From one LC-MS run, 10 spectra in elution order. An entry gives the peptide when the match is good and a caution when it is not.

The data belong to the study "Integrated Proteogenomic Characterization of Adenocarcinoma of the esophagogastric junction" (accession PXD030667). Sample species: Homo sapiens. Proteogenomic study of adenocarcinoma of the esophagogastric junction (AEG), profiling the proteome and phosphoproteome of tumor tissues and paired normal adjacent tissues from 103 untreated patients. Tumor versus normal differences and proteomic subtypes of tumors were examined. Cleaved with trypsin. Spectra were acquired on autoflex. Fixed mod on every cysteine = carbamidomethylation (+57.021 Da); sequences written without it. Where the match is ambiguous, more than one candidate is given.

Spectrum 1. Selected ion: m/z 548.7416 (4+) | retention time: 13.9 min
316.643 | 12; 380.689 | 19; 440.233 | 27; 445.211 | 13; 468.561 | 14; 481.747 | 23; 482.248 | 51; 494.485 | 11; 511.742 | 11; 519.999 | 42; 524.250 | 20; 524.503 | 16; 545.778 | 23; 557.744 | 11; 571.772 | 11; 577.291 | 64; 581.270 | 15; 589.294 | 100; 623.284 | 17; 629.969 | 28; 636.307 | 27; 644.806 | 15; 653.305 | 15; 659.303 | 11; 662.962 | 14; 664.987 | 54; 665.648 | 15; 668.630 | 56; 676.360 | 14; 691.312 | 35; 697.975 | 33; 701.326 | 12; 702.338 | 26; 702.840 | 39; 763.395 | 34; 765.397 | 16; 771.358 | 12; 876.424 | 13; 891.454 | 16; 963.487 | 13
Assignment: TSNRYS[+79.9663]PESQAQSVHHQR (confidence 0.75) or TS[+79.9663]NRYSPESQAQSVHHQR (confidence 0.15) or T[+79.9663]SNRYSPESQAQSVHHQR (confidence 0.05)
Species: Homo sapiens
What each peak is for the first candidate: {"y3": 440.23, "y4": 577.29, "y5": 676.36, "y6": 763.40, "y7": 891.45, "y8++": 481.75, "y9++": 545.78, "y10++": 589.29, "y12++": 702.34, "y12+++": 468.56, "y16+++": 668.63, "y11-H2O++": 644.81, "b6-H3PO4": 691.31, "prec-H3PO4++++": 524.25, "prec-H3PO4++++ iso1": 524.50, "y12++ iso1": 702.84}

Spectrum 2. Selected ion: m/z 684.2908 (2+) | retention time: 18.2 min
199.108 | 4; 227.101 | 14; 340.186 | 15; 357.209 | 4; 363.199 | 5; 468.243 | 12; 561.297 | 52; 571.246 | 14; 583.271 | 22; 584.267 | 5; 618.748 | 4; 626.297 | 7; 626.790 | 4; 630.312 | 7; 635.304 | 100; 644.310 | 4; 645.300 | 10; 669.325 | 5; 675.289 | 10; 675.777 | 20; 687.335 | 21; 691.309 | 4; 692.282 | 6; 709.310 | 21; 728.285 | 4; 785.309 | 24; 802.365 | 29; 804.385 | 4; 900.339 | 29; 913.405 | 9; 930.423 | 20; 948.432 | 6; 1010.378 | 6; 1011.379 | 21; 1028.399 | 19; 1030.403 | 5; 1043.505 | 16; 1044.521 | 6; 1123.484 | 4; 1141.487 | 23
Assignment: PEIQDGS[+79.9663]PTTSR (confidence 0.99)
Precursor mass error: -7.0 ppm
Bonds covered: 7 of 11
Species: Homo sapiens
Order taken from the database: P1-E2, P8-T9, T10-R12
What each peak is: {"y3": 363.20, "y5": 561.30, "y6": 728.29, "y7": 785.31, "y8": 900.34, "y9": 1028.40, "y10": 1141.49, "y10++": 571.25, "b2": 227.10, "b3": 340.19, "b4": 468.24, "b5": 583.27, "y6-H3PO4": 630.31, "y7-H3PO4": 687.34, "y8-H3PO4": 802.37, "y9-H3PO4": 930.42, "y9-H2O": 1010.38, "y9-NH3": 1011.38, "y10-H3PO4": 1043.51, "y10-H2O": 1123.48, "b7-H3PO4": 709.31, "a2": 199.11, "prec-H3PO4++": 635.30, "prec-H2O++": 675.29, "prec-NH3++": 675.78}

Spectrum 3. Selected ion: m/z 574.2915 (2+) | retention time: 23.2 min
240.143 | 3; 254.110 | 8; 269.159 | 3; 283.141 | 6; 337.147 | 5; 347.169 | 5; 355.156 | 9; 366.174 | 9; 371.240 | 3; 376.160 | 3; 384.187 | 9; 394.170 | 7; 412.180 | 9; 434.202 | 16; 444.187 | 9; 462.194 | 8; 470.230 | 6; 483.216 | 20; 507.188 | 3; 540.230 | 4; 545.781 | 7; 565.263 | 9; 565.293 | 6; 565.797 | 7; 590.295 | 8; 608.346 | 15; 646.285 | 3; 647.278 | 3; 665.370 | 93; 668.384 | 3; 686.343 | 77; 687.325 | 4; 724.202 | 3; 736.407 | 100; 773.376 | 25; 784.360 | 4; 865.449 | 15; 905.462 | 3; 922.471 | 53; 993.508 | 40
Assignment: GPAGEAGAS[-18.0106]PPVR (confidence 0.85)
Precursor mass error: -8.5 ppm
Bonds covered: 8 of 12
Species: Homo sapiens
Order taken from the database: A8-P10, P11-R13
What each peak is: {"y3": 371.24, "y6": 608.35, "y7": 665.37, "y8": 736.41, "y9": 865.45, "y10": 922.47, "y11": 993.51, "y12++": 545.78, "b4": 283.14, "b5": 412.18, "b6": 483.22, "y10-NH3": 905.46, "b5-H2O": 394.17, "a5": 384.19, "prec-H2O++": 565.29, "prec-H2O++ iso1": 565.80}

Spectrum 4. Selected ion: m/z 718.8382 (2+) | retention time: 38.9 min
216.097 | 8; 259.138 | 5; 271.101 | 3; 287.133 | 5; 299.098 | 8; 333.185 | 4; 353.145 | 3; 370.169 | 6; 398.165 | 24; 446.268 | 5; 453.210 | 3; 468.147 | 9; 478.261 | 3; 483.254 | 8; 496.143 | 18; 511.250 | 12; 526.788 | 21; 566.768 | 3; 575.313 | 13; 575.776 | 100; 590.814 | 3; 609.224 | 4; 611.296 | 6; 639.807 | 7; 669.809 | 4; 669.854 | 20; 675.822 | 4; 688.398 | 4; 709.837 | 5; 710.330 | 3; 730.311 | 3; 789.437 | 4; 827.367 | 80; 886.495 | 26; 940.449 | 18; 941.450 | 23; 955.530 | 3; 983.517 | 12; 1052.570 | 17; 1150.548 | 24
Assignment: SAGAPS[+79.9663]PTLELASR (confidence 0.99)
Precursor mass error: -6.2 ppm
Bonds covered: 9 of 13
Species: Homo sapiens
Order taken from the database: S1-A2, P5-S6, A12-R14
What each peak is: {"y3": 333.19, "y4": 446.27, "y5": 575.31, "y6": 688.40, "y7": 789.44, "y8": 886.50, "y10": 1150.55, "y10++": 575.78, "y11++": 611.30, "y12++": 639.81, "b3": 216.10, "b4": 287.13, "y9-H3PO4++": 478.26, "y10-H3PO4": 1052.57, "y10-H3PO4++": 526.79, "y10-H2O++": 566.77, "y12-H3PO4++": 590.81, "b6-H3PO4": 453.21, "a4": 259.14, "prec-H3PO4++": 669.85, "prec-H2O++": 709.84, "prec-NH3++": 710.33}

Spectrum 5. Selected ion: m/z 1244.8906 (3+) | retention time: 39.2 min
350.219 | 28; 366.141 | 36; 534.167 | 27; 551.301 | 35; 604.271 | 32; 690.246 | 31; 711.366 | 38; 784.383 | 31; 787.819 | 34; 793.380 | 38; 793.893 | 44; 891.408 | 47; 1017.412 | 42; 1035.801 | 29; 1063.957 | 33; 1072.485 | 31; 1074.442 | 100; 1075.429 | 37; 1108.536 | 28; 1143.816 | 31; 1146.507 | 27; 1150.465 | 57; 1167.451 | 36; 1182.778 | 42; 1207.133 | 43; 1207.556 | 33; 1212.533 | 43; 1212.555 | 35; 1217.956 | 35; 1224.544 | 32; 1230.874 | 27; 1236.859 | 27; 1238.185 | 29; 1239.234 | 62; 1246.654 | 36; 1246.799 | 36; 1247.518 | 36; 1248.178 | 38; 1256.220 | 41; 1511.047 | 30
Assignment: LVHNSQACCRS[+79.9663]PTPALCDPPACSLPVASQPPQH (confidence 0.25) or LVHNSQACCRSPT[+79.9663]PALCDPPACSLPVASQPPQH (confidence 0.10) or LVHNS[+79.9663]QACCRSPTPALCDPPACSLPVASQPPQH (confidence 0.05)
What each peak is for the first candidate: {"y15++": 793.38, "b3": 350.22, "b5": 551.30, "b18++": 1074.44, "y15-H2O++": 784.38, "b13-NH3++": 787.82, "prec-NH3+++": 1239.23}

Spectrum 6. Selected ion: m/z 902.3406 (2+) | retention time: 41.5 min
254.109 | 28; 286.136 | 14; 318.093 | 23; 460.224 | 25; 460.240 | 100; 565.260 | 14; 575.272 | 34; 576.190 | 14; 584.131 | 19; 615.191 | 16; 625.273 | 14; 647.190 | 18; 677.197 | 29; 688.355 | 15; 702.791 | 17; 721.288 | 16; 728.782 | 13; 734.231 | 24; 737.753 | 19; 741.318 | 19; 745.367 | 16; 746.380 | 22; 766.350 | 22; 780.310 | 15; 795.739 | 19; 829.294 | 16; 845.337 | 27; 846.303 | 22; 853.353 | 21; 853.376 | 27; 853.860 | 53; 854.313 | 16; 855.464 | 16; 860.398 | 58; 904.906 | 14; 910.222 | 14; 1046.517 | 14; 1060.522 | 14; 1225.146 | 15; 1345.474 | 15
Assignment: WDS[+79.9663]CDSLN[+0.9840]GLDPSEK (confidence 0.85)
Precursor mass error: -2.2 ppm
Bonds covered: 6 of 14
Species: Homo sapiens
Order taken from the database: W1-D5, S6-L7, P12-K15
What each peak is: {"y4": 460.24, "y5": 575.27, "y6": 688.36, "y7": 745.37, "y8": 860.40, "y10": 1060.52, "y13-H3PO4++": 702.79, "b7-H3PO4": 846.30, "prec-H3PO4++": 853.35}

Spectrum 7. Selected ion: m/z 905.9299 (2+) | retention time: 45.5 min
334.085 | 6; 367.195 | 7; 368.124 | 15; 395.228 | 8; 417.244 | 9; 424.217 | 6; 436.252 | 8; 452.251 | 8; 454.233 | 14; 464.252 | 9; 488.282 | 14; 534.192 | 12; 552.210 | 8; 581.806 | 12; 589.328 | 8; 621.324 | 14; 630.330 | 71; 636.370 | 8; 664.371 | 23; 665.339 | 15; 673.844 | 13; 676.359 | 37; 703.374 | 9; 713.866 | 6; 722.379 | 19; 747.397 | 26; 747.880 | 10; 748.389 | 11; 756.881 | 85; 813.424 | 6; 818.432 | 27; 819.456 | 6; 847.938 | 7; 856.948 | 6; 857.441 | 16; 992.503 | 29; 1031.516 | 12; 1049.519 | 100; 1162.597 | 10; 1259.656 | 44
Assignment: SLS[+79.9663]PSPLGSSAASTALER (confidence 0.98)
Precursor mass error: -3.2 ppm
Bonds covered: 12 of 17
Species: Homo sapiens
Order taken from the database: S1-S3, L16-R18
What each peak is: {"y3": 417.24, "y4": 488.28, "y5": 589.33, "y6": 676.36, "y7": 747.40, "y8": 818.43, "y10": 992.50, "y11": 1049.52, "y12": 1162.60, "y12++": 581.81, "y13": 1259.66, "y13++": 630.33, "y14++": 673.84, "y15++": 722.38, "b3": 368.12, "b5": 552.21, "y11-H2O": 1031.52, "y13-H2O++": 621.32, "y14-NH3++": 665.34, "y15-NH3++": 713.87, "y16-H3PO4++": 756.88, "y17-H3PO4++": 813.42, "b4-H3PO4": 367.20, "b5-H3PO4": 454.23, "b5-H2O": 534.19, "b7-H3PO4": 664.37, "prec-H3PO4++": 856.95, "int(PSPL)": 395.23, "int(PSPLG)": 452.25}

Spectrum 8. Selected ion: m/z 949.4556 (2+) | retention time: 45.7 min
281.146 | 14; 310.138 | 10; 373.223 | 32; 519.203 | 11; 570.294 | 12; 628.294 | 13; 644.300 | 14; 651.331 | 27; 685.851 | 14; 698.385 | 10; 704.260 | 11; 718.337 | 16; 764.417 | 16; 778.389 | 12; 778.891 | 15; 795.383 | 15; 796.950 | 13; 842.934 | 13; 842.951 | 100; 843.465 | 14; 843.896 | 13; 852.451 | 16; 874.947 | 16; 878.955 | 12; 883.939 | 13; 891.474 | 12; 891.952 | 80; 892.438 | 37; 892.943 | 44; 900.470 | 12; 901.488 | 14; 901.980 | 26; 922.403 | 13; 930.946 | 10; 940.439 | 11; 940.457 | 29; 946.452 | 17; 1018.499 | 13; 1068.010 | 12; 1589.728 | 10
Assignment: DPPDLLIPDRS[+79.9663]PEPTR (confidence 0.70)
What each peak is: {"y3": 373.22, "y7": 922.40, "y15++": 891.95, "b3": 310.14, "b6": 651.33, "b7": 764.42, "y15-H3PO4++": 842.95, "b8-H2O": 843.47, "prec-H3PO4++": 900.47, "prec-H2O++": 940.46}

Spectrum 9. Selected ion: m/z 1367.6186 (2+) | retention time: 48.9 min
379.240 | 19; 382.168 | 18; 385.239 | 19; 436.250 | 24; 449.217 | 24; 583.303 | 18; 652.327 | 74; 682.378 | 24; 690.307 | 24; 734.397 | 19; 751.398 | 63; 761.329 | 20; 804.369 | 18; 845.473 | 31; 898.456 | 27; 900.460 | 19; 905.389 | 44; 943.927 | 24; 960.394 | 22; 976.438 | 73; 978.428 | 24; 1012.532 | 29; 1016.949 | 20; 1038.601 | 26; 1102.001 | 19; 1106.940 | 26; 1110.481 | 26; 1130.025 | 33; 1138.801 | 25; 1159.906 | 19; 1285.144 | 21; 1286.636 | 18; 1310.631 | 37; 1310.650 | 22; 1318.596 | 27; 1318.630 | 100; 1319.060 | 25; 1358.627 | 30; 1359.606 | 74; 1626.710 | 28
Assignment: S[+79.9663]PVIGSEVFLPNSNHVASGAGEAEER via the M+1 peak (confidence 0.35) or SPVIGSEVFLPNS[+79.9663]N[+0.9840]HVASGAGEAEER (confidence 0.20) or SPVIGSEVFLPNS[+79.9663]NHVASGAGEAEER via the M+1 peak (confidence 0.15) or SPVIGSEVFLPN[+0.9840]S[+79.9663]NHVASGAGEAEER (confidence 0.15)
Species: Homo sapiens
What each peak is for the first candidate: {"y6": 690.31, "y7": 761.33, "y9": 905.39, "y10": 976.44, "y16-NH3++": 804.37, "b4-H3PO4": 379.24, "b5-H3PO4": 436.25, "b7-H3PO4": 652.33, "b8-H3PO4": 751.40, "b9-H3PO4": 898.46, "b9-H2O": 978.43, "prec-NH3++": 1358.63}

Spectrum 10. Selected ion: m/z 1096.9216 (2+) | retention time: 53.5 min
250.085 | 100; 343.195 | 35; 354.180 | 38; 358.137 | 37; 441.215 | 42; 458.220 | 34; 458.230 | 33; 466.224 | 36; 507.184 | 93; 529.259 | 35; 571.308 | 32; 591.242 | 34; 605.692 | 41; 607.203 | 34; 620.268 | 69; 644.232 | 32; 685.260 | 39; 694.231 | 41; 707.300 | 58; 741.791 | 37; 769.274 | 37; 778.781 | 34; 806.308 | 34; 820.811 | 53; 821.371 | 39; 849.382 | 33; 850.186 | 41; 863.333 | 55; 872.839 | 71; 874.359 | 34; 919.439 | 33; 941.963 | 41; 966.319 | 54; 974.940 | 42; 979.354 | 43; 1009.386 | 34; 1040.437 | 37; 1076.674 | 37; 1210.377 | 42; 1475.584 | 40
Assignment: GTGAGGDS[+79.9663]GPEEDYLSLGAEAC (confidence 0.85)
Precursor mass error: +1.5 ppm
Bonds covered: 6 of 21
Species: Homo sapiens
Order taken from the database: G1-E11, E12-D13, Y14-L15, G18-E20, A21-C22
What each peak is: {"y2": 250.09, "y5": 507.18, "y6": 620.27, "y7": 707.30, "b11": 966.32, "b13": 1210.38, "b16-H3PO4": 1475.58}